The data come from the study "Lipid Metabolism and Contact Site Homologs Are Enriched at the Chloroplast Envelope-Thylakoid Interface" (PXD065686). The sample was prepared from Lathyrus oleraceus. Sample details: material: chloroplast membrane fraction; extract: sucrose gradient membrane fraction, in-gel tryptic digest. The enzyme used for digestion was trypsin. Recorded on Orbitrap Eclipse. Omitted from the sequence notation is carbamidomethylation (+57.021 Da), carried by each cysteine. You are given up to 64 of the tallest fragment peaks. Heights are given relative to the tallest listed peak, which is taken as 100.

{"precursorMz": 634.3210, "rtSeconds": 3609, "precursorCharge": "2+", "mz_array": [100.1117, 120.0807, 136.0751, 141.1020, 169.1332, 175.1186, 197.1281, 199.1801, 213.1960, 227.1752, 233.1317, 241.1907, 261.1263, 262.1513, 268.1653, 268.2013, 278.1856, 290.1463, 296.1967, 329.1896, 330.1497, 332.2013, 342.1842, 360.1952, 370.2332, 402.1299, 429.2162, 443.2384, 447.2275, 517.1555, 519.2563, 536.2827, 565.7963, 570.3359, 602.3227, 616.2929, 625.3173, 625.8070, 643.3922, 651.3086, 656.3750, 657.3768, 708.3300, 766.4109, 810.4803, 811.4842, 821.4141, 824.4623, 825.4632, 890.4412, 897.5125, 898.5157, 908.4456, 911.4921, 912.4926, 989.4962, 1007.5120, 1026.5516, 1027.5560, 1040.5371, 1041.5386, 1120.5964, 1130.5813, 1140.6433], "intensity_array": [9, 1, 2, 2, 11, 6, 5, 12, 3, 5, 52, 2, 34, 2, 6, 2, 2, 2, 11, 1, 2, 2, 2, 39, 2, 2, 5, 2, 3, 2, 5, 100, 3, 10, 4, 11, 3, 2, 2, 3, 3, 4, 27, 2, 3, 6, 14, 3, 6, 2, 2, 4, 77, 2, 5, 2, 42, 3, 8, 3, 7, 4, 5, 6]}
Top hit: M(+15.99)LVSLGDPYTR, near certain
Mods: oxidation on M1
Formula: C55H90N14O18S
Mass error: -0.3 ppm
Intensity explained: 73%
Bond coverage: 8 of 10
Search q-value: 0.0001
Protein's organism: Pisum sativum
Order not shown by the fragments: P8-T10
Peak labels: 136.08 Y immonium | 175.12 y1 | 197.13 b2-CH4SO | 233.13 a2 | 261.13 b2 | 296.20 b3-CH4SO | 332.20 a3 | 342.18 b3-H2O | 360.20 b3 | 429.22 b4-H2O | 447.23 b4 | 519.26 y4-NH3 | 536.28 y4 | 602.32 precursor-CH4SO^2+ | 625.32 precursor-H2O^2+ | 625.81 precursor-NH3^2+ | 651.31 y5 | 708.33 y6 | 821.41 y7 | 890.44 y8-H2O | 908.45 y8 | 989.50 y9-H2O | 1007.51 y9 | 1120.60 y10